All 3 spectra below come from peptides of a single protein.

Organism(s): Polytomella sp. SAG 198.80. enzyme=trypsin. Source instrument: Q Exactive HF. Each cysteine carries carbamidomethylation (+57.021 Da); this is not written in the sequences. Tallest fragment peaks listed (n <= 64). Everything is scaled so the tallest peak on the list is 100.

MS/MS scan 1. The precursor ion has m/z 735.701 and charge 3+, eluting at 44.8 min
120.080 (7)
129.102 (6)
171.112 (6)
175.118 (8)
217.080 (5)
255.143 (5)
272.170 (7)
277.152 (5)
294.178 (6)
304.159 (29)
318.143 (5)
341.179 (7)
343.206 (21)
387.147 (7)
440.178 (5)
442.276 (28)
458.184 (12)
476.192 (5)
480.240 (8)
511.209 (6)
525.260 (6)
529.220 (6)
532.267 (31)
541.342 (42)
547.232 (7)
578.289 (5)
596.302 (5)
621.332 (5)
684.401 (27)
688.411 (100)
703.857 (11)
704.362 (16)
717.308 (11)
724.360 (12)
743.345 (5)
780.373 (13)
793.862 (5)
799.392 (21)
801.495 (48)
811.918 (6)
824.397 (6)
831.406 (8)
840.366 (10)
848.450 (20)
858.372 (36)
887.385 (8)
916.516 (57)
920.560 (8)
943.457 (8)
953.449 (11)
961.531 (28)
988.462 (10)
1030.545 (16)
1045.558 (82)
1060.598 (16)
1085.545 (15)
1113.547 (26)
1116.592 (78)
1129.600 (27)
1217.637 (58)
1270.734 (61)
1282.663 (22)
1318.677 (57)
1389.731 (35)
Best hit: DTSTAAPTAATTAEDIFVVAPR, near certain
Identified fragments:
| m/z | ion |
|---|---|
| 120.080 | imm(F) |
| 171.112 | VA internal |
| 175.118 | y1 |
| 217.080 | b2 |
| 255.143 | y2-17 |
| 272.170 | y2 |
| 341.179 | TAAP internal |
| 343.206 | y3 |
| 387.147 | b4-18 |
| 442.276 | y4 |
| 458.184 | b5-18 |
| 476.192 | b5 |
| 529.220 | b6-18 |
| 541.342 | y5 |
| 547.232 | b6 |
| 688.411 | y6 |
| 801.495 | y7 |
| 916.516 | y8 |
| 988.462 | b11 |
| 1045.558 | y9 |
| 1116.592 | y10 |
| 1217.637 | y11 |
| 1318.677 | y12 |
| 1389.731 | y13 |

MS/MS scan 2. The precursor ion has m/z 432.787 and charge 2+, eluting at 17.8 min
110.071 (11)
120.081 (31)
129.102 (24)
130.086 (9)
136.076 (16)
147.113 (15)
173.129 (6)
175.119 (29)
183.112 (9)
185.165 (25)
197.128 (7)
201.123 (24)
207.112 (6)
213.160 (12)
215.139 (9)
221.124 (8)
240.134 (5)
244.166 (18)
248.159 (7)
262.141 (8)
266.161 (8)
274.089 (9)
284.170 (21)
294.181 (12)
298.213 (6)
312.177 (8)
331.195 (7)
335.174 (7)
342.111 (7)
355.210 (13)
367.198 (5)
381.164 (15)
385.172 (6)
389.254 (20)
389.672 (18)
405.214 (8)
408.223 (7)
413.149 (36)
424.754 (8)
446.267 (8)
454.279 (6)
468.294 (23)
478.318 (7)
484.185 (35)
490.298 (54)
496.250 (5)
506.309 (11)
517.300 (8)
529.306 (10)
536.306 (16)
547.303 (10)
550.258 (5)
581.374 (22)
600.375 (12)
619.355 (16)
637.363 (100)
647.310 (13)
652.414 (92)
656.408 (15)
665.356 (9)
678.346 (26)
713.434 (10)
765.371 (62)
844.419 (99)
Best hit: VLAILAHK, near certain
Identified fragments:
| m/z | ion |
|---|---|
| 110.071 | imm(H) |
| 129.102 | y1-18 |
| 130.086 | y1-17 |
| 147.113 | y1 |
| 185.165 | a2 |
| 213.160 | b2 |
| 266.161 | y2-18 |
| 284.170 | y2 |
| 298.213 | LAI internal |
| 355.210 | y3 |
| 468.294 | y4 |
| 581.374 | y5 |
| 652.414 | y6 |

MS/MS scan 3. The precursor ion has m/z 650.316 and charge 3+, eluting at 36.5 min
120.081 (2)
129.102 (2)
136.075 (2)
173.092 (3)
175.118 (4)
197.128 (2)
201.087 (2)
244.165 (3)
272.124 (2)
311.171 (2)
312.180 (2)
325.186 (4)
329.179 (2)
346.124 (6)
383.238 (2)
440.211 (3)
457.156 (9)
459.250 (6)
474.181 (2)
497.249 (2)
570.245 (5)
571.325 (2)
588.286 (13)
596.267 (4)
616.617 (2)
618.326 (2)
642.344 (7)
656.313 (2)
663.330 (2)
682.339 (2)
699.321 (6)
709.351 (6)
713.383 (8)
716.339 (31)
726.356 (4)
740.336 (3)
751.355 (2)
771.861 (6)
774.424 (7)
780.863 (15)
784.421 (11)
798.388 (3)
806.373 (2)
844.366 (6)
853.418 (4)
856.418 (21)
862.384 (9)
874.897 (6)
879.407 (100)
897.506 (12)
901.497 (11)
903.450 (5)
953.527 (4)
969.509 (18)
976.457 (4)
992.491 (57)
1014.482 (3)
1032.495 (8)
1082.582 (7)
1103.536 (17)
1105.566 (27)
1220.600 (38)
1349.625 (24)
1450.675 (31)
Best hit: EAAVQTEDLLYQEFHR, near certain
Identified fragments:
| m/z | ion |
|---|---|
| 120.081 | imm(F) |
| 136.075 | imm(Y) |
| 173.092 | a2 |
| 175.118 | y1 |
| 201.087 | b2 |
| 272.124 | b3 |
| 311.171 | VQT-18 internal |
| 312.180 | y2 |
| 329.179 | VQT internal |
| 346.124 | TED internal |
| 440.211 | y6(2+) |
| 459.250 | y3 |
| 474.181 | QTED internal |
| 588.286 | y4 |
| 699.321 | y5-17 |
| 716.339 | y5 |
| 780.863 | y12-18(2+) |
| 844.366 | b8 |
| 862.384 | y6-17 |
| 879.407 | y6 |
| 992.491 | y7 |
| 1105.566 | y8 |
| 1220.600 | y9 |
| 1349.625 | y10 |
| 1450.675 | y11 |

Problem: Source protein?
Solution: Uncharacterized protein (PPAR00522_LOCUS15349, A0A7S0VA47, Polytomella parva).

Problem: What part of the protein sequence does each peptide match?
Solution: VLAILAHK (153-160), DTSTAAPTAATTAEDIFVVAPR (219-240), EAAVQTEDLLYQEFHR (739-754).

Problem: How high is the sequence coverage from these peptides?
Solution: Of the 847 residues in the protein, the peptides cover 46, or 5%.